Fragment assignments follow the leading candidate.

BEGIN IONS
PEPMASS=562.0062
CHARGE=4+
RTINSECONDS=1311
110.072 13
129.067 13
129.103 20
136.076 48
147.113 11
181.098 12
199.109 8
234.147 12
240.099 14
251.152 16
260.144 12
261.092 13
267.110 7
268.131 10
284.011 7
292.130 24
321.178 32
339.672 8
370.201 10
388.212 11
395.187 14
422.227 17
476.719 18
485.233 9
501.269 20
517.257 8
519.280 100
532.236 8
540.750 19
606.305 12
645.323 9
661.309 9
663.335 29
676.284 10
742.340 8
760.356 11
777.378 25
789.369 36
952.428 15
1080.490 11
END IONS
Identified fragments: 147.113 y1 | 234.147 y2 | 321.178 y3 | 422.227 y4 | 519.280 y5 | 260.144 y5²⁺ | 663.335 y7 | 777.378 y8 | 251.152 b2 | 388.212 b3 | 517.257 b4 | 661.309 b6 | 789.369 b7 | 395.187 b7²⁺ | 952.428 b8 | 476.719 b8²⁺ | 1080.490 b9 | 540.750 b9²⁺ | 129.103 y1-H2O | 501.269 y5-H2O | 645.323 y7-H2O | 760.356 y8-NH3 | 370.201 b3-H2O | 532.236 b9-NH3²⁺ | 181.098 internal PT-H2O | 199.109 internal PT | 261.092 internal ME | 267.110 internal HE | 292.130 internal QY | 110.072 Imm-H | 136.076 Imm-Y
Rank 1: LHHESGQYQMEQNGSPTSSK
Est. probability: 0.99
Modifications: none
Elemental formula: C92H141N29O35S
Calculated mass: 2243.9866 Da
Error: +4.1 ppm
Backbone bonds with an ion: 14 of 19
Protein match: Raftlin-2 (RFTN2, Q52LD8)
Organism: Homo sapiens

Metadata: The sample material stems from Homo sapiens. The technique used to fragment the peptides was HCD.